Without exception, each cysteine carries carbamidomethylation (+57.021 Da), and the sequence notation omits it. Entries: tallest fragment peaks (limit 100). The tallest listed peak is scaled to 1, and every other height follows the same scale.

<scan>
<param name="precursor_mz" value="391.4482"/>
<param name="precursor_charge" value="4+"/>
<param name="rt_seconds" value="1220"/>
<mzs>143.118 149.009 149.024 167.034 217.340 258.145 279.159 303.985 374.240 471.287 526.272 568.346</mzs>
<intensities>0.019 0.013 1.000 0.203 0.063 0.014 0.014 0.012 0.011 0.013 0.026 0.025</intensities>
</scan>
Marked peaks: 374.240 is y3, 471.287 is y4, 568.346 is y5, 258.145 is y2-NH3
Proposed peptide: EGTFQGHHTPPVQK
Reliability: 60%
Observed mass: 1561.764 Da

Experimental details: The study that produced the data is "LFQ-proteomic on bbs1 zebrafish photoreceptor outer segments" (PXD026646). Species sampled: Danio rerio. Conditions of this sample: material: photoreceptor outer segments (retina); genotype: wild type sibling; time: adult, 5 months; extract: sucrose gradient enriched outer segments. The digesting enzyme was trypsin. Note that the data were acquired on Q Exactive HF with HCD fragmentation.